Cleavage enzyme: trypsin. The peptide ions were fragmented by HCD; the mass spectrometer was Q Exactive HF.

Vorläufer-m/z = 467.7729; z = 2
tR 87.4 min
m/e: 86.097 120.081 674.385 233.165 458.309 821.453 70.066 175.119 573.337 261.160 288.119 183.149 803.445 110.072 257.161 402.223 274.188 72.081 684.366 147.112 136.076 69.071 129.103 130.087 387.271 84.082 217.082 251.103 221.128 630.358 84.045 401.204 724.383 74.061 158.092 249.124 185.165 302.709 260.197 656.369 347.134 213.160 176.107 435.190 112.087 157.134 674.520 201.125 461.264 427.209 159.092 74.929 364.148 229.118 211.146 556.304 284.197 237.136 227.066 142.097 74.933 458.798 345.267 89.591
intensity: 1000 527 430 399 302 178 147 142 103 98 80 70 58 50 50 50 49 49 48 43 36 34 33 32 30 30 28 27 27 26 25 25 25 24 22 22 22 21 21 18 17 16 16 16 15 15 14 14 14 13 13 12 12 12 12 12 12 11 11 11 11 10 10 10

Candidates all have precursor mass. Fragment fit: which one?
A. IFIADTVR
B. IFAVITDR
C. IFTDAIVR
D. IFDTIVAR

C fits best. b and y ions that find a matching peak: 5 for A, 4 for B, 8 for C and 5 for D.

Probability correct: 0.99
Fragment ions:
- y(1), 175.119
- y(2), 274.188
- y(3), 387.271
- y(4), 458.309
- y(5), 573.337
- y(6), 674.385
- y(7), 821.453
- b(2), 261.160
- y(1)-NH3, 158.092
- y(2)-NH3, 257.161
- y(6)-H2O, 656.369
- y(7)-H2O, 803.445
- y(7)-H2O^2+, 402.223
- a(2), 233.165
- int. IV-CO, 185.165
- int. IV, 213.160
- int. TD, 217.082
- int. FT-CO, 221.128
- int. FT, 249.124
- int. AIV, 284.197
- int. TDA, 288.119
- int. FTD, 364.148
- int. TDAI, 401.204
- int. FTDA, 435.190
- immonium V, 72.081
- immonium T, 74.061
- immonium L/I, 86.097
- immonium R-NH3, 112.087
- immonium F, 120.081